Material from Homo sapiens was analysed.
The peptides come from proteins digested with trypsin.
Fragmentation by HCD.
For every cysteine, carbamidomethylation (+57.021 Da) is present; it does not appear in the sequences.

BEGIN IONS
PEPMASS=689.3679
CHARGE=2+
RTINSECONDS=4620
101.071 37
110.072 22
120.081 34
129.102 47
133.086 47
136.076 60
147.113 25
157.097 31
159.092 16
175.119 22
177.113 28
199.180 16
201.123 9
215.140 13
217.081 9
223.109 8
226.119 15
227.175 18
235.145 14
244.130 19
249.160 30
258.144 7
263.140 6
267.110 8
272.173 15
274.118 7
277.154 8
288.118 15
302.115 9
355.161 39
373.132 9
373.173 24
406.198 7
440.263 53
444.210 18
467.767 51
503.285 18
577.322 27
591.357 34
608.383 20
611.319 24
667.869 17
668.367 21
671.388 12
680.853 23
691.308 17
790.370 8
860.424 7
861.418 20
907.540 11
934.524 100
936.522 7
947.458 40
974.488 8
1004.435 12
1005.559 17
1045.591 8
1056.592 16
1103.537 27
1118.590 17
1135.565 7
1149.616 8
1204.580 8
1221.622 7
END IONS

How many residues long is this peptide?
12 residues.

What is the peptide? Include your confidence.
[Carbamyl]-ISEAPFLHPAPR
Est. probability: 99%

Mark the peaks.
110.07 (imm. H), 120.08 (imm. F), 129.10 (a1), 157.10 (b1), 175.12 (y1), 217.08 (internal-SE), 226.12 (b2-H2O), 244.13 (b2), 272.17 (y2), 288.12 (internal-SEA), 355.16 (b3-H2O), 373.17 (b3), 440.26 (y4), 444.21 (b4), 467.77 (y8²⁺), 503.29 (y9²⁺), 577.32 (y5), 611.32 (y11²⁺), 680.85 (parent-NH3²⁺), 934.52 (y8), 1005.56 (y9)

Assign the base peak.
m/z 934.524: y8, the last 8 residues (PFLHPAPR), charge 1+.

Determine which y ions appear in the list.
y1, y2, y4, y5, y8, y9 and y11.

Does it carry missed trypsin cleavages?
Zero missed sites.

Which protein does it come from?
Protein TASOR 2 (TASOR2, Q5VWN6), residues 2023 to 2034.